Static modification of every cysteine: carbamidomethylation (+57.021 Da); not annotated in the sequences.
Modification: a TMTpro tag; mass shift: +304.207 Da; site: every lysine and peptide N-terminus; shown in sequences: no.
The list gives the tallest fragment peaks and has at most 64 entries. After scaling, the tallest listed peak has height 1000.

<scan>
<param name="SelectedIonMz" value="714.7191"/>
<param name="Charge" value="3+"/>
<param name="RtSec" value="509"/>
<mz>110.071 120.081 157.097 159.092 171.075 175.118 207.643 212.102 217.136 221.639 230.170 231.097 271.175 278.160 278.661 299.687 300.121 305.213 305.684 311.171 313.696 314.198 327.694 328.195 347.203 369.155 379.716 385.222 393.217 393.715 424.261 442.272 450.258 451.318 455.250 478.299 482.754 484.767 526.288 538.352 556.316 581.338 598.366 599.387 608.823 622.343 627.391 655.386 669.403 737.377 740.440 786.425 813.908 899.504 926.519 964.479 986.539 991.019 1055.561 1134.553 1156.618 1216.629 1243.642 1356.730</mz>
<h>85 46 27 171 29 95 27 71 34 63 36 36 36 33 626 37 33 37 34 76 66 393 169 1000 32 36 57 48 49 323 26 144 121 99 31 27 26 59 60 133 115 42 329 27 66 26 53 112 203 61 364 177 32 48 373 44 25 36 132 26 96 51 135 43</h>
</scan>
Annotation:
m/z 175.12: y1+
m/z 598.37: y5+
m/z 299.69: y5++
m/z 669.40: y6+
m/z 740.44: y7+
m/z 926.52: y8+
m/z 1055.56: y9+
m/z 1156.62: y10+
m/z 1243.64: y11+
m/z 1356.73: y12+
m/z 442.27: b1+
m/z 221.64: b1++
m/z 556.32: b2+
m/z 278.66: b2++
m/z 655.39: b3+
m/z 328.20: b3++
m/z 786.43: b4+
m/z 393.72: b4++
m/z 899.50: b5+
m/z 450.26: b5++
m/z 986.54: b6+
m/z 1216.63: b8+
m/z 608.82: b8++
m/z 737.38: b10++
m/z 271.18: y2-NH3+
m/z 581.34: y5-NH3+
m/z 455.25: y8-NH3++
m/z 484.77: b6-H2O++
m/z 627.39: a3+
m/z 212.10: internal PN
m/z 231.10: internal TE
m/z 311.17: internal PNV
m/z 110.07: imm H
m/z 159.09: imm W
m/z 305.21: intact tag
Likeliest peptide: HNVMISTEWAAPNVLR (0.99)
Modified residues: only the fixed ones
Chemical formula: C89[13C]7H153N25[15N]2O26S
Precursor mass error: -1.0 ppm
Intensity explained: 76%
Cleavages seen: 12 of 15
Protein: Methanethiol oxidase (SELENBP1, Q13228)
Position in protein: 196-211
Observed mass: 2141.135 Da

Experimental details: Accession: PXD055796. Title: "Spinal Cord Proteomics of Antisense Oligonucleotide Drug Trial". The sample material stems from Homo sapiens. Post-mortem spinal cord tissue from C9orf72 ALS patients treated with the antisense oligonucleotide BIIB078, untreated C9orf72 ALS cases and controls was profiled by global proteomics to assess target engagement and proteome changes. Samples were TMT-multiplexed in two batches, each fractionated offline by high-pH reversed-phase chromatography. Recorded for this sample: run type: fraction series; material: spinal cord tissue; extract: high-pH reversed-phase peptide fraction; fraction: 05. Cleaved with trypsin. Acquisition: HCD on Orbitrap Astral.